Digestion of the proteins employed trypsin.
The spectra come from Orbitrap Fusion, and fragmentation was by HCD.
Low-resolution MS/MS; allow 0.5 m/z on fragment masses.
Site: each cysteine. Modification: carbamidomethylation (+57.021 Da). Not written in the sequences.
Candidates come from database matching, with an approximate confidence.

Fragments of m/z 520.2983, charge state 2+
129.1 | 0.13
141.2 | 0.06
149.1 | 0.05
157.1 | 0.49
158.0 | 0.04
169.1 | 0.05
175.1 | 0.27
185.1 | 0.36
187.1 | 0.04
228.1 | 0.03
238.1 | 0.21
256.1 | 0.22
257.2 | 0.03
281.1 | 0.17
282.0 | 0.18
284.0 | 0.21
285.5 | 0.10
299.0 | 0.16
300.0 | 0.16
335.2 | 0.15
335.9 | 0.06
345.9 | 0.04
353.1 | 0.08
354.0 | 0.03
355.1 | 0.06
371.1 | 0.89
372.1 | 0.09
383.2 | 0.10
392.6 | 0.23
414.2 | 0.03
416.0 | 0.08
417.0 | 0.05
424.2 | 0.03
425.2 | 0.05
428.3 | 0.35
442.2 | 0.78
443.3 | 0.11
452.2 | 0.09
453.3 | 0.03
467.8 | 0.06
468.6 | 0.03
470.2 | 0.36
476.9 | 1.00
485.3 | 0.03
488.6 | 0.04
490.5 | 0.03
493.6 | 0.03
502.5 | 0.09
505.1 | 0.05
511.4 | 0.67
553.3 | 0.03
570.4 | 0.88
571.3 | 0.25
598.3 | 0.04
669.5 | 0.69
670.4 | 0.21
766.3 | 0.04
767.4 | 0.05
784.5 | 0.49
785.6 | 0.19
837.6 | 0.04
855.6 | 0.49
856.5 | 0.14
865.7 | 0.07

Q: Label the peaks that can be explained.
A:
175.1	y1
442.2	y4
570.4	y5
669.5	y6
784.5	y7
855.6	y8
428.3	y8^2
476.9	y9^2
185.1	b2
256.1	b3
371.1	b4
470.2	b5
598.3	b6
766.3	b8
425.2	y4-17
553.3	y5-17
767.4	y7-17
238.1	b3-18
353.1	b4-18
452.2	b5-18
157.1	a2
228.1	a3
335.2	y6^2 or b7^2
511.4	prec-18^2
372.1	b4 iso1
443.3	y4 iso1
453.3	b5-18 iso1
571.3	y5 iso1
670.4	y6 iso1
785.6	y7 iso1
856.5	y8 iso1

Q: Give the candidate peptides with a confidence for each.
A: SPADVKAPVR (secure, 99%)

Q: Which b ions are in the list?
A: b2, b3, b4, b5, b6 and b8.

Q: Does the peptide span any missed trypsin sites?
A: 1 (after K6).

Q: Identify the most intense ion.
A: The signal at m/z 476.9 is annotated y9^2: the last 9 residues (PADVKAPVR), charge 2+.